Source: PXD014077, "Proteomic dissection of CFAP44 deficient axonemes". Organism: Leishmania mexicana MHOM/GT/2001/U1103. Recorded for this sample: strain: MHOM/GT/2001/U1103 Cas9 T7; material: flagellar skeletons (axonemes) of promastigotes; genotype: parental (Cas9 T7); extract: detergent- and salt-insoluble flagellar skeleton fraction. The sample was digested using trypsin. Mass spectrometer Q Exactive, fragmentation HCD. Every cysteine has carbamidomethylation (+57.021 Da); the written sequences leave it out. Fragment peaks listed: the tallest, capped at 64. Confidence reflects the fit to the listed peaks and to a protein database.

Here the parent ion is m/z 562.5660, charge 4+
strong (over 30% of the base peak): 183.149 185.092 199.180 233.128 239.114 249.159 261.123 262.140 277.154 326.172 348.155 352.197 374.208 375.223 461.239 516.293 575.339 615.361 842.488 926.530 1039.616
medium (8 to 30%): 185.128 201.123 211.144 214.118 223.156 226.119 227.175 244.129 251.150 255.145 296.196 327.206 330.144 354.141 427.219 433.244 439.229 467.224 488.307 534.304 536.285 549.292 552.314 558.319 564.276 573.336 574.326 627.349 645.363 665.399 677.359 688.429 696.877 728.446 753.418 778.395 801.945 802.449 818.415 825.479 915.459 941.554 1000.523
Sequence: SPYLLAPLDTHLTHLSLLDK
Estimated confidence: 0.99
Modifications: none; Molecular formula: C104H167N25O30; Calculated monoisotopic mass: 2246.2311 Da; Matched intensity: 47%; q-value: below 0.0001; Protein match: Paraflagellar rod protein (LMXM_07_0310, E9AL41); Precursor neutral mass: 2246.235 Da; Order not shown by the fragments: S1-P2, D9-H11, D19-K20
What each peak is: y_2+ 262.140; y_3+ 375.223; y_4+ 488.307; y_5+ 575.339; y_6+ 688.429; y_7+ 825.479; y_8+ 926.530; y_9+ 1039.616; y_12++ 696.877; y_13++ 753.418; y_14++ 801.945; b_2+ 185.092; b_3+ 348.155; b_4+ 461.239; b_5+ 574.326; b_6+ 645.363; y_2-H2O+ 244.129; b_3-H2O+ 330.144; b_6-H2O+ 627.349; a_4+ 433.244; int PLD 326.172; int THL 352.197; int DTH 354.141; int PYL 374.208; int PLDT 427.219; int THLS 439.229; int LDTH 467.224; int PLDTH 564.276; int PLDTHL 677.359; y_14++ isotope 802.449